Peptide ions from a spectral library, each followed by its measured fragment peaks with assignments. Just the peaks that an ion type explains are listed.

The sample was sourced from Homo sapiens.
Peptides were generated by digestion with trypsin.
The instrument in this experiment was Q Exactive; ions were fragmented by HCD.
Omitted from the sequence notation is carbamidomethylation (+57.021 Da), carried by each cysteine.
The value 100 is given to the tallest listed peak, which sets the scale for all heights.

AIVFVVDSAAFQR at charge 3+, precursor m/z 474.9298
101.071 5 imm(Q)
120.081 100 imm(F)
157.133 44 a2
175.118 34 y1
185.128 19 b2
219.149 28 VF-CO internal
247.143 18 VF internal
284.197 8 b3
286.150 4 y2-NH3
303.177 7 y2
431.264 5 b4
450.243 18 y3
521.284 24 y4
530.335 4 b5
679.346 6 y6
794.369 7 y7
893.440 6 y8
Probability correct: 99%